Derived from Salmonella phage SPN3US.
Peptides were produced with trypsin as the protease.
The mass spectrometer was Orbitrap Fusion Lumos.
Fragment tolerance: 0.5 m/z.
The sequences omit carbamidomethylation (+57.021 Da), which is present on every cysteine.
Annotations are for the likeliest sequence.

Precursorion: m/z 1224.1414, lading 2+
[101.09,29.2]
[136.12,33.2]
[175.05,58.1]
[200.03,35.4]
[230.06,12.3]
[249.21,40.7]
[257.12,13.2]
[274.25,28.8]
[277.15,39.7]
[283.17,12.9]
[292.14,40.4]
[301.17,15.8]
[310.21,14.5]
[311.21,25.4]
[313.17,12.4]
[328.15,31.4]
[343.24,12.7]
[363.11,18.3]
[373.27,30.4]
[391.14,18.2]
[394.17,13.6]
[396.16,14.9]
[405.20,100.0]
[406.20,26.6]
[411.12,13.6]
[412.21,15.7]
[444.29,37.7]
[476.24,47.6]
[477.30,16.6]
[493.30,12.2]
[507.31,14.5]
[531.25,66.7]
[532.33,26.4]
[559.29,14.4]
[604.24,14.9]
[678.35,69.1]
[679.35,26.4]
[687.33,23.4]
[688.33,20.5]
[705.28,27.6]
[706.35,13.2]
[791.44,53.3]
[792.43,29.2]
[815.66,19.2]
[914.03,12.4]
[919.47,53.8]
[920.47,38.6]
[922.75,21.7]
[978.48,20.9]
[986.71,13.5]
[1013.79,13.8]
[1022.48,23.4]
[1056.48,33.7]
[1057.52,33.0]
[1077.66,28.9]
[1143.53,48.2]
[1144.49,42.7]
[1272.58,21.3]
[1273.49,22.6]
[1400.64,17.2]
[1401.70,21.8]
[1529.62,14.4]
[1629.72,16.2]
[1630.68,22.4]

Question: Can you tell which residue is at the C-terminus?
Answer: That is arginine (R).

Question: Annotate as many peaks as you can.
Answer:
y1: 175.05
y2: 274.25
y3: 373.27
y4: 444.29
y5: 531.25
y6: 678.35
y7: 791.44
y9: 1056.48
y10: 1143.53
y11: 1272.58
y12: 1400.64
y14: 1629.72
y14^2: 815.66
y16^2: 922.75
y17^2: 986.71
y18^2: 1022.48
b2: 277.15
b3: 405.20
b4: 476.24
b5: 604.24
b6: 705.28
y2-NH3: 257.12
b6-H2O: 687.33
a2: 249.21
y8 or b8: 919.47
Y immonium: 136.12
b3+i: 406.20
b4+i: 477.30
y5+i: 532.33
y6+i: 679.35
b6+i: 706.35
y7+i: 792.43
y10+i: 1144.49

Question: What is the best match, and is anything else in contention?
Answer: LYQAQTLTQQESHQLFSAVVR [high, 99%]

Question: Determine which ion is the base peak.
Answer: The identity of the m/z 405.20 peak is b3: the first 3 residues (LYQ), charge 1+.